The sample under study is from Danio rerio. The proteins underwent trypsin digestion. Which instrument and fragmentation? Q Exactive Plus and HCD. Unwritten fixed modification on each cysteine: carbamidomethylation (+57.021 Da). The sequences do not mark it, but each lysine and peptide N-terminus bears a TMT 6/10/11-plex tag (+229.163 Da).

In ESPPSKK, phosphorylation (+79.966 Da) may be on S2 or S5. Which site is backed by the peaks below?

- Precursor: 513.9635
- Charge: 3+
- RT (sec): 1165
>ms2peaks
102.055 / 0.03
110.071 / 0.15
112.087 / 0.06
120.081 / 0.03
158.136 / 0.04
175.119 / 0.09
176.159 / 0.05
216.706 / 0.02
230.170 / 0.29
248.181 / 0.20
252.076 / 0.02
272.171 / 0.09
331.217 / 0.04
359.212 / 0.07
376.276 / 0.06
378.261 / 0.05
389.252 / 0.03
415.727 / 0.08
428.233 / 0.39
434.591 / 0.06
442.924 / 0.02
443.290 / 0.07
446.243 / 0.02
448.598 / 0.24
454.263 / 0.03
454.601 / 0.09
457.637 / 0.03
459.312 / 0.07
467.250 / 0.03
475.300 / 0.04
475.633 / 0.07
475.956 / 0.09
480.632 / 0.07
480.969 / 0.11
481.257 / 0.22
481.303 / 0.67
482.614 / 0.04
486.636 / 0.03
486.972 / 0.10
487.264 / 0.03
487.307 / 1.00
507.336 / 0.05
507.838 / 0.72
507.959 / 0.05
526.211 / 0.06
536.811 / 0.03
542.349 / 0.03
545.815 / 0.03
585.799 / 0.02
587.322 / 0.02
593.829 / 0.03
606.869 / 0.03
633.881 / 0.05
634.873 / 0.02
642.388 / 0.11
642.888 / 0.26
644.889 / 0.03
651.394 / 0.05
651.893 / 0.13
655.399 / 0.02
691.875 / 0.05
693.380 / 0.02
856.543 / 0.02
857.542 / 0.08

For y4++ at 459.312, y5++ at 507.838 and b2+ at 526.211, S2 gives a match and placement on S5 gives none. Result: site S2, ES[Phospho]PPSKK.

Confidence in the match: almost certain
Annotated peaks: 507.838 -> y5++, 481.303 -> p-H3PO4+++, 428.233 -> b2-H3PO4+, 230.170 -> cleaved tag, 359.212 -> b1+, 459.312 -> y4++, 526.211 -> b2+, 376.276 -> y1+, 507.959 -> p-H2O+++, 331.217 -> a1+, 542.349 -> y6-H3PO4++, 102.055 -> immonium E